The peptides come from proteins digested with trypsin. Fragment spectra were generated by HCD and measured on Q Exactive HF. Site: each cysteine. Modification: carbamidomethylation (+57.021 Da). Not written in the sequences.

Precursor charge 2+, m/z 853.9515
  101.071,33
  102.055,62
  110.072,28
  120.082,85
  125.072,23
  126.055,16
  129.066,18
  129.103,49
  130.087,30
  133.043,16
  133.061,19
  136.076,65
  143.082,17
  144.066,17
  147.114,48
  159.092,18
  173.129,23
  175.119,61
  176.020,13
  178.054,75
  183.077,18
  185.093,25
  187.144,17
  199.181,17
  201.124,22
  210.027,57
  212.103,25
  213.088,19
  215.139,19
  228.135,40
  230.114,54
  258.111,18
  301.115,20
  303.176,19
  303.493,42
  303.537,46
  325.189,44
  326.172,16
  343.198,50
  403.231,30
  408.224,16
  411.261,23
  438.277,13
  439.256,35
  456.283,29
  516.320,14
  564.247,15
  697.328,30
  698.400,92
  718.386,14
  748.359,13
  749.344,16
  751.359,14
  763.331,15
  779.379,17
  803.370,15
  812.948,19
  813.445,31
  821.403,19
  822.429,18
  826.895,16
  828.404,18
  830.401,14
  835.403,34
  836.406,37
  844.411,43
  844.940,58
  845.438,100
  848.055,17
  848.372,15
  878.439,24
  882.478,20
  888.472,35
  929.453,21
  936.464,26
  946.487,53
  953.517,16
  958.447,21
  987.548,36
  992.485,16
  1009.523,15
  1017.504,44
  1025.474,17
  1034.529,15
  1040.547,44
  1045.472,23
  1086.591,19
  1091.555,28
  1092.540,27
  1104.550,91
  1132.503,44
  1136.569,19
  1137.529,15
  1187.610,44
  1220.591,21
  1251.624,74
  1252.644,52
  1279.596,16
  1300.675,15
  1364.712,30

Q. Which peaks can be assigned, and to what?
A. y1 +R (175.119), y2 +Q (303.176), y6 (698.400), y7 +M[+15.9949] (845.438), y8 +T (946.487), y9 +A (1017.504), y10 +S (1104.550), y11 +F (1251.624), y12 +L (1364.712), b2 +QT (230.114), b3 +L (343.198), b4 +L (456.283), y7-NH3 (828.404), y8-CH4SO (882.478), y8-NH3 (929.453), y9-CH4SO (953.517), y10-CH4SO (1040.547), b2-H2O (212.103), b2-NH3 (213.088), b3-H2O (325.189), b3-NH3 (326.172), b4-H2O (438.277), b4-NH3 (439.256), b9-NH3 (992.485), a1 (101.071), parent-H2O^2 (844.940), imm F (120.082)

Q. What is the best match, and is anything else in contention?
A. QTLLFSATM[+15.9949]PANIQR
Match confidence: confident

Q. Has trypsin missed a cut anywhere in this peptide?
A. Missed sites: 0.

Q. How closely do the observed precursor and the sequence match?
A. A theoretical m/z of 853.9483 puts the error at +3.7 ppm.